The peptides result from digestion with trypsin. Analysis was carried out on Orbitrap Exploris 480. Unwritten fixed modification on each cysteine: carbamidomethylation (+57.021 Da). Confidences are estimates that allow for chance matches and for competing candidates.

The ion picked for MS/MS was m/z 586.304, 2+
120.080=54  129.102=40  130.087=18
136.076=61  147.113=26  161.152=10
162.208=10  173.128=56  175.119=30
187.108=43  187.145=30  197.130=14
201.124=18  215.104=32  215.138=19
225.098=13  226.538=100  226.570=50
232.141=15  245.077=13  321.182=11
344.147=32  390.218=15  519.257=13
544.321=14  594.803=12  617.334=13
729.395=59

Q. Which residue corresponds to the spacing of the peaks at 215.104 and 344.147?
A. A gap of 129.043 fits glutamate (E), residue mass 129.043.

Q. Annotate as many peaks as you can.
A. 729.395 [y6]; 187.108 [a2]; 129.102 [y1-H2O]; 344.147 [b3]; 215.104 [b2]; 147.113 [y1]; 130.087 [y1-NH3]; 390.218 [y3]; 519.257 [y4]

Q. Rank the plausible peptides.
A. VDEVPLEGWK
Reliability: firm, 99%

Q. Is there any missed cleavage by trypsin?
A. No missed cleavages.

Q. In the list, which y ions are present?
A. y1, y3, y4 and y6.

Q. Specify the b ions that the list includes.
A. b2 and b3.